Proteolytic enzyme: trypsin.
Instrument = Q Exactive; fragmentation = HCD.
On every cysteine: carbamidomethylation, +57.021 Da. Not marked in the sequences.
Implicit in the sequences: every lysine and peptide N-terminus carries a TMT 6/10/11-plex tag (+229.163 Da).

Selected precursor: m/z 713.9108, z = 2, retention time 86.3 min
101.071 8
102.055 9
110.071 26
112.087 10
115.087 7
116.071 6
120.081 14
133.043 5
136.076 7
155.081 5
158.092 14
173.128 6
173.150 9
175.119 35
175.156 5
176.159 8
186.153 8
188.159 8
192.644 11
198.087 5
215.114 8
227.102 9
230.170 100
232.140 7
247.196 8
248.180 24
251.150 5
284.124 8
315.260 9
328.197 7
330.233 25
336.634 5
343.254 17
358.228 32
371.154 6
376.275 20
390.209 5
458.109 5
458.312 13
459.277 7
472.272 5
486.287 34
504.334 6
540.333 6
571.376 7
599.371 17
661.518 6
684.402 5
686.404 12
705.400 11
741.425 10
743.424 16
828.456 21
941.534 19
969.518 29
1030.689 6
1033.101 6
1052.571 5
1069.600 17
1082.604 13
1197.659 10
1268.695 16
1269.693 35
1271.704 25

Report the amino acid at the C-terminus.
R = arginine.

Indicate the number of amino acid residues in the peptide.
11 residues long.

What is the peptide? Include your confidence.
- QQISGPELLGR, probability 0.99

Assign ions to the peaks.
230.170  cleaved tag
175.119  y1
486.287  b2
358.228  b1
969.518  b7
330.233  a1
828.456  y8
941.534  y9
1069.600  y10
599.371  b3
743.424  b5
158.092  y1-NH3
458.312  y4
1082.604  b8
686.404  b4
705.400  p-NH3 2+
112.087  R-NH3 immonium
741.425  y7
227.102  int PE
102.055  E immonium
215.114  y2-NH3
284.124  int GPE
101.071  Q immonium
571.376  a3
232.140  y2
328.197  y3-NH3
371.154  int SGPE
1052.571  y10-NH3
684.402  y6
155.081  int GP

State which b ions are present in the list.
b1, b2, b3, b4, b5, b7 and b8.

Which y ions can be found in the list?
y1, y2, y4, y6, y7, y8, y9 and y10.

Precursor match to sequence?
Theory gives m/z 713.9144; the error is then -5.1 ppm.